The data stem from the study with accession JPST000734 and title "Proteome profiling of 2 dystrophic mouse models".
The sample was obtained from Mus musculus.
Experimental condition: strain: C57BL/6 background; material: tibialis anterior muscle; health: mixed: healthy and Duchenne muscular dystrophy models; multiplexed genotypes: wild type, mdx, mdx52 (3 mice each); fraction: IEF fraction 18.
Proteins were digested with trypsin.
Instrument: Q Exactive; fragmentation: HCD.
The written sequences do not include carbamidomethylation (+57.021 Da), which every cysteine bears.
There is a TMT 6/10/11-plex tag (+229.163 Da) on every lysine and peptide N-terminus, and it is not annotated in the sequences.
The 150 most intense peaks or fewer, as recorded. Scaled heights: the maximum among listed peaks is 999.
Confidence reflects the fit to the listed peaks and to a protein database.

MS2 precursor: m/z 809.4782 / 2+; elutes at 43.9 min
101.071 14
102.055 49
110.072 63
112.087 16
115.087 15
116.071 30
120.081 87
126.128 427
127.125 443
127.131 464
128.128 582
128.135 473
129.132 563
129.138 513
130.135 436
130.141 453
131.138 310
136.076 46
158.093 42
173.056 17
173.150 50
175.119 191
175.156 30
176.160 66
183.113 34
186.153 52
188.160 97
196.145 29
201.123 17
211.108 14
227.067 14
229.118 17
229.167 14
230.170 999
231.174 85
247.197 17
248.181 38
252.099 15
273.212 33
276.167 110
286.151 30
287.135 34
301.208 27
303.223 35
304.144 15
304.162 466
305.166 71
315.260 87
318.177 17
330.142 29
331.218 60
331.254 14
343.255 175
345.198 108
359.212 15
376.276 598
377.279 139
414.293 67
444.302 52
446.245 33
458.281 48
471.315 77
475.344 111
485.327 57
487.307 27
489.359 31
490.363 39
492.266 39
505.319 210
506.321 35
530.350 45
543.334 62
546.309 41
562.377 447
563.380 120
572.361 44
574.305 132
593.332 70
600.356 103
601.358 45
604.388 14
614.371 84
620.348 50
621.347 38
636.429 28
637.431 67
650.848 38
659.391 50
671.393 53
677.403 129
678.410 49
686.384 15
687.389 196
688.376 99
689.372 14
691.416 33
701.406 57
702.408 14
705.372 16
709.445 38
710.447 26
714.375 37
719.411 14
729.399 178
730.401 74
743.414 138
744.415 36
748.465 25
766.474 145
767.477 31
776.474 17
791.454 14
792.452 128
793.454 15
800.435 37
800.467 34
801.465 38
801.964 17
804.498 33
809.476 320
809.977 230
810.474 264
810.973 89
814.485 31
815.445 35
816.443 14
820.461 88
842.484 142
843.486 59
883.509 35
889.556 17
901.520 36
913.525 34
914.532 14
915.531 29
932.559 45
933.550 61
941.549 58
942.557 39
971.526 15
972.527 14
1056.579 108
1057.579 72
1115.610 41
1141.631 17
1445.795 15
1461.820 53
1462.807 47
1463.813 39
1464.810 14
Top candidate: LQEEIVN(deam)SVK
Conf.: 99%
Modifications: deamidation on N7
Molecular formula: C66[13C]8H126N14[15N]2O23
Monoisotopic mass: 1616.9391 Da
Bond coverage: 9 of 9
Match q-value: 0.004
Protein match: Iron-sulfur clusters transporter ABCB7, mitochondrial (Abcb7, Q61102)
Taxon: Mus musculus
Neutral mass: 1616.942 Da
Stretches of unproven order: none
Fragment annotation:
ion	m/z
intact tag	230.17
y1	376.28
reporter	128.13
reporter	129.13
reporter	129.14
reporter	128.14
reporter	127.13
reporter	130.14
y3	562.38
reporter	127.13
reporter	130.14
reporter	126.13
precursor(2+)	809.48
reporter	131.14
precursor(2+) iso2	810.47
precursor(2+) iso1	809.98
b4	729.40
b1	343.26
b5	842.48
y1 iso1	377.28
y4	677.40
y3 iso1	563.38
y2	475.34
b7	1056.58
b3	600.36
precursor(2+) iso3	810.97
a1	315.26
intact tag iso1	231.17
b2	471.32
b4 iso1	730.40
b7 iso1	1057.58
b5 iso1	843.49
b6	941.55
a4	701.41
y4-18	659.39
y4 iso1	678.41
E immonium	102.06
b3 iso1	601.36
a3	572.36
b6 iso1	942.56
precursor-18(2+)	800.47
a5	814.49
y6	889.56
y5	776.47
a4 iso1	702.41
Q immonium	101.07